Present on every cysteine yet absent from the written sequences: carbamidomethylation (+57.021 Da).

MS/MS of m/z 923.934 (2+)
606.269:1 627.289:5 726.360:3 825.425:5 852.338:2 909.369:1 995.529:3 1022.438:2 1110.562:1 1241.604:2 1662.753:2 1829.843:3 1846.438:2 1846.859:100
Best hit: AIEYEMDGIVVSNHGGR
Estimated probability: 99%
Modifications: none
Formula: C78H123N23O27S
Theoretical neutral mass: 1845.8679 Da
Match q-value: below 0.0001
Protein: FMN hydroxy acid dehydrogenase domain-containing protein (PDIGIT_LOCUS1343, A0A9W4U2P7)
Observed mass: 1845.853 Da
Residues the ladder does not order: A1-I2, E3-E5, S12-R17
Peak labels:
y6	627.29
y7 +V	726.36
y8 +V	825.43
y10 +GI	995.53
y11 +D	1110.56
y12 +M	1241.60
y15 +EYE	1662.75
b5	606.27
b7 +MD	852.34
b8 +G	909.37
b9 +I	1022.44
p	1846.86

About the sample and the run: Biological source: Periconia digitata. Conditions of this sample: strain: Y3 (CNCM I-4278); material: mycelium. The enzyme used for digestion was trypsin. Spectrometer: timsTOF Pro.